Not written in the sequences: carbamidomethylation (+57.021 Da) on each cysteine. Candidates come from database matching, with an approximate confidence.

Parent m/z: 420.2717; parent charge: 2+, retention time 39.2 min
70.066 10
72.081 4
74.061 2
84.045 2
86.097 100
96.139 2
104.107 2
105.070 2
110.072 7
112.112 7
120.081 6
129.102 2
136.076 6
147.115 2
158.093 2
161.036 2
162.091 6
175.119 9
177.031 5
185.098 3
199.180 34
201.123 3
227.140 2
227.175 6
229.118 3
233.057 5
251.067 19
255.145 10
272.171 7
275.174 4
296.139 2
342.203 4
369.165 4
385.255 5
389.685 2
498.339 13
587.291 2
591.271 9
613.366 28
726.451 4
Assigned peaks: 86.097 [imm(L/I)], 199.180 [a2], 613.366 [y5], 498.339 [y4], 255.145 [y2-NH3], 70.066 [imm(P)], 175.119 [y1], 272.171 [y2], 227.175 [b2], 385.255 [y3], 342.203 [b3], 726.451 [y6], 229.118 [internal LD], 201.123 [internal LD-CO], 158.093 [y1-NH3]
Ranked matches:
1) LLDILPR, probability 95%
Intensity explained: 69%
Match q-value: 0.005
Neutral mass: 838.529 Da

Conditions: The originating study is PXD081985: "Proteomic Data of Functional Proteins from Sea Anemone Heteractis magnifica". Conditions of this sample: organism: Heteractis magnifica; material: tentacle tissue. Proteolytic enzyme: trypsin. Note that the data were acquired on Q Exactive with HCD fragmentation.